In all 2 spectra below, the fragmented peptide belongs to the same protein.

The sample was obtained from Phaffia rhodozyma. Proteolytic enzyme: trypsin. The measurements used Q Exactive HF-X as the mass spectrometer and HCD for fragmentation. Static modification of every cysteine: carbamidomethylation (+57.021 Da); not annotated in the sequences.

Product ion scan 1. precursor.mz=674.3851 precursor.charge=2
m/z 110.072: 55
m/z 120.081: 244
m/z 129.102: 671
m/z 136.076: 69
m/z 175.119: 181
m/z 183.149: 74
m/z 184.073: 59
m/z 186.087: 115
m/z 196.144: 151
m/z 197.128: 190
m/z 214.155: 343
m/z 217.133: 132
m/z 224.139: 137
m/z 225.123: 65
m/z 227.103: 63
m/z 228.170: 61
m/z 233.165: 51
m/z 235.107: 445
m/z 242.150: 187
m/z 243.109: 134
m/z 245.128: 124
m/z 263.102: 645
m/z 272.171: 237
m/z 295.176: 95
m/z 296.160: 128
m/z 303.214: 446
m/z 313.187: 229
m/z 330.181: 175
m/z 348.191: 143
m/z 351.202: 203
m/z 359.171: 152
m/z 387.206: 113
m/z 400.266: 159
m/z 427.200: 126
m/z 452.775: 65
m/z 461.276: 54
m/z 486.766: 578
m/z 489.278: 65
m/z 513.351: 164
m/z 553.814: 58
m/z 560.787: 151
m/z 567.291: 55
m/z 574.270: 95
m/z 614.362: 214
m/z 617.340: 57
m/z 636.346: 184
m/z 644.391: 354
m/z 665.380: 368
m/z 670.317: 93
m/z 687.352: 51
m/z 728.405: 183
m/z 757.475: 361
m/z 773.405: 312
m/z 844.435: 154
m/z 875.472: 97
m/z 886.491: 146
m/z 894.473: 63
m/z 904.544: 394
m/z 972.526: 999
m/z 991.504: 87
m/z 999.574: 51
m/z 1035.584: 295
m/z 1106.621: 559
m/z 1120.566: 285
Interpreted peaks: y1 +R (175.119); y2 +P (272.171); y3 +K (400.266); y4 +L (513.351); y5 +M (644.391); y6 +L (757.475); y7 +F (904.544); y7 2+ (452.775); y8 +M (1035.584); y9 +A (1106.621); y9 2+ (553.814); b2 +QL (242.150); b3 +A (313.187); b2-H2O (224.139); b2-NH3 (225.123); b3-H2O (295.176); b3-NH3 (296.160); b4-NH3 (427.200); b5-NH3 (574.270); b6-NH3 (687.352); a2 (214.155); parent-H2O 2+ (665.380); Imm-F (120.081)
Sequences that fit:
1. QLAMFLMLKPR	very strong

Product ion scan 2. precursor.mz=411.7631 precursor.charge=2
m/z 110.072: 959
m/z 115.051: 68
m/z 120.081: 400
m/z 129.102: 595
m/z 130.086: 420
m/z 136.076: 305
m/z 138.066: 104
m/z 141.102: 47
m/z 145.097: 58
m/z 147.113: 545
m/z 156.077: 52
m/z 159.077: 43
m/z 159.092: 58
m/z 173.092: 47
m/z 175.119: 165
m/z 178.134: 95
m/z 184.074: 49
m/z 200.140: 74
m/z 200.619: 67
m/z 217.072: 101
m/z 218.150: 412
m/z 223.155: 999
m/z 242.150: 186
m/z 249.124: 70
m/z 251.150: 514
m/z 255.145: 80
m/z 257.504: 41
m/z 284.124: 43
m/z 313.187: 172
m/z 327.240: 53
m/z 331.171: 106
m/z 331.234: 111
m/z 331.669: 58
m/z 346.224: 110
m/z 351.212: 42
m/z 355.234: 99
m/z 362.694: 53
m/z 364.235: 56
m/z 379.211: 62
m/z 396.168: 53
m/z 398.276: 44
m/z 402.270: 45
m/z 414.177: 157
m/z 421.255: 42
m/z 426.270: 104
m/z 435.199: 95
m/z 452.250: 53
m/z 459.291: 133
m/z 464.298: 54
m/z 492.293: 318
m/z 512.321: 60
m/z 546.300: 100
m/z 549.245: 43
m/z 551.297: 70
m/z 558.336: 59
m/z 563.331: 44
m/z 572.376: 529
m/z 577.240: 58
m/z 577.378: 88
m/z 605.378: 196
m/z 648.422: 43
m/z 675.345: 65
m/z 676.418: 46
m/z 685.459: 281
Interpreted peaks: y1 +K (147.113); y2 +A (218.150); y3 +L (331.234); y4 +A (402.270); y5 +G (459.291); y6 +I (572.376); y7 +I (685.459); b2 +HI (251.150); b3 +I (364.235); b4 +G (421.255); b5 +A (492.293); b6 +L (605.378); b7 +A (676.418); y1-H2O (129.102); y1-NH3 (130.086); y2-H2O (200.140); b3-H2O (346.224); a2 (223.155); a5 (464.298); a6 (577.378); a7 (648.422); internal-IGA (242.150); internal-GALA (313.187); internal-IIGA (355.234); Imm-H (110.072)
Sequences that fit:
1. HIIGALAK	very strong

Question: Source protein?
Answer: Atp-nad kinase (A0A0F7SIB7).

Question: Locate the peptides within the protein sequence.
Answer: QLAMFLMLKPR (284-294), HIIGALAK (790-797).

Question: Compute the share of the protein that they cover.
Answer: Covered: 19 of 959 residues = 2%.